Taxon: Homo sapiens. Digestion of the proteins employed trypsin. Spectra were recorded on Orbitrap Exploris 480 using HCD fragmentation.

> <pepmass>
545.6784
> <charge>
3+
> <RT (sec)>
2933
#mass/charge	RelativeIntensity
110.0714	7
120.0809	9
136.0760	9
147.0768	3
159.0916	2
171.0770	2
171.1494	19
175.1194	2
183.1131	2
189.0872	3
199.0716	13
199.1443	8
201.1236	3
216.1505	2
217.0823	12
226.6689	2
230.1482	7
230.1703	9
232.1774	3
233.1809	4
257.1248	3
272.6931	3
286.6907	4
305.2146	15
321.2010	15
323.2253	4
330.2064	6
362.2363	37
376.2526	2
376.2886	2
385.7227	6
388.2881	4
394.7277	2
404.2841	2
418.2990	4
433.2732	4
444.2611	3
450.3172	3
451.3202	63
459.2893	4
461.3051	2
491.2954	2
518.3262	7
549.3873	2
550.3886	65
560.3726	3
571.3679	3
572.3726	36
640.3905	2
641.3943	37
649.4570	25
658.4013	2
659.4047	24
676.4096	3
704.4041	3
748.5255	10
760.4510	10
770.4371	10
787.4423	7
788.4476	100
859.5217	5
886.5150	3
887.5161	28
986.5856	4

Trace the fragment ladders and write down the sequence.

The precursor at m/z 545.6784, charge 3+, has a neutral mass of 1634.013 Da.

From a start of water plus a proton (19.018), the y ions read from the C-terminal end:
y1 451.3202: +432.3024 = K(+304.21)
y2 550.3886: +99.0684 = V
y3 649.4570: +99.0684 = V
y4 748.5255: +99.0685 = V
Step from the final y ion to the whole peptide (MH+): 886.50 = a stretch that the mass alone does not identify

Starting from a proton (1.007), the b series reads from the N-terminus:
b1 362.2363: +361.2290 = G with the terminal +304.21
b2 459.2893: +97.0530 = P
b3 572.3726: +113.0833 = L/I
b4 659.4047: +87.0321 = S
b5 788.4476: +129.0429 = E
b6 887.5161: +99.0685 = V
b7 986.5856: +99.0695 = V
From the last b ion to the whole peptide (MH+ - H2O): 630.42 = a stretch that the mass alone does not identify

Spectrum assigned to [TMTpro]-GPISEVVVVK[TMTpro] (calc. 1634.026 Da). The masses do not tell L from I, so that choice is not read from the ladders.

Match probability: 99%
Ions assigned: 451.3202 [y1+ +K[TMTpro]], 550.3886 [y2+ +V], 649.4570 [y3+ +V], 748.5255 [y4+ +V], 362.2363 [b1+ +[TMTpro]-G], 459.2893 [b2+ +P], 572.3726 [b3+ +I], 659.4047 [b4+ +S], 788.4476 [b5+ +E], 887.5161 [b6+ +V], 986.5856 [b7+ +V], 641.3943 [b4-H2O+], 770.4371 [b5-H2O+], 760.4510 [a5+], 859.5217 [a6+], 171.1494 [int. VV-CO], 183.1131 [int. IS-H2O], 189.0872 [int. SE-CO], 199.0716 [int. SE-H2O], 199.1443 [int. VV], 201.1236 [int. IS], 217.0823 [int. SE], 305.2146 [intact tag]